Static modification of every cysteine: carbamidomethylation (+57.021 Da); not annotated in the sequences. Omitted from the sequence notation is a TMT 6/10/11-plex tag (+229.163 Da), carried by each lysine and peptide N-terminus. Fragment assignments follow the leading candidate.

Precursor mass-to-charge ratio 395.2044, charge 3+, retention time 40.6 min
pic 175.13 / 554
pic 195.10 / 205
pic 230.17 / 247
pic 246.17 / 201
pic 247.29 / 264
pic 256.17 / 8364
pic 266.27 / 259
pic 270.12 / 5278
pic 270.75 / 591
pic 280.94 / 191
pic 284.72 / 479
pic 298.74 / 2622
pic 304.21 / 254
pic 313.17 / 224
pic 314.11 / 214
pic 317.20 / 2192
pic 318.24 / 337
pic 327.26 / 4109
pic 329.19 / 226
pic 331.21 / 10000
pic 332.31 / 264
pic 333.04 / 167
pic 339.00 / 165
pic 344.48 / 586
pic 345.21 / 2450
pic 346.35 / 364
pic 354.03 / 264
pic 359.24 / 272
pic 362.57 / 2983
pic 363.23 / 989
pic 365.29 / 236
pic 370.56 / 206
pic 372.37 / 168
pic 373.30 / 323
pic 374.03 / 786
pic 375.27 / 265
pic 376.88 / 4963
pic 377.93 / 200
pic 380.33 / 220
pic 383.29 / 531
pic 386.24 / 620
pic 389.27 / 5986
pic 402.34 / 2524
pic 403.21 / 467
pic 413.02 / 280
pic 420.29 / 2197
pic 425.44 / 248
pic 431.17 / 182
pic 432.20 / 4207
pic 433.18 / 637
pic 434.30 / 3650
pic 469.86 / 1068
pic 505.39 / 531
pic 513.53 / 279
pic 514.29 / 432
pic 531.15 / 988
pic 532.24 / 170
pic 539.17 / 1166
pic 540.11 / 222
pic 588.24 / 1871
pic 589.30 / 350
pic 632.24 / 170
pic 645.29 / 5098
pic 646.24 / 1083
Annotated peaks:
175.13 y1
246.17 y2
270.12 b3^2
298.74 b4^2
317.20 y3
327.26 b5^2
345.21 b1
376.88 b6^2
389.27 prec-H2O^3
420.29 y9^2
432.20 y4
433.18 y4+i
434.30 b7^2
469.86 b8^2
531.15 y5
532.24 y5+i
539.17 b3
540.11 b3+i
588.24 y6
589.30 y6+i
645.29 y7
646.24 y7+i
Matches: {"DGHGGVDAAR": "99%"}
Modified residues: only the fixed ones | Chemical formula: C45[13C]4H79N16[15N]O17 | Calculated mass: 1182.5944 Da | Matched intensity: 58% | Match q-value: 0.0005 | Taxon: Rattus norvegicus | Observed mass: 1182.591 Da

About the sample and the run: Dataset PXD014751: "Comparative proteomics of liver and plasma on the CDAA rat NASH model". Sample origin: Rattus norvegicus. The sample: strain: Han Wistar (RjHan:WI); time: 12 weeks on diet; diet: CDAA and CSAA animals mixed in one TMT plex. The proteins underwent trypsin digestion. MS2 spectra: CID, acquired on Orbitrap Fusion Lumos. Expect fragment mass errors of up to 0.5 m/z.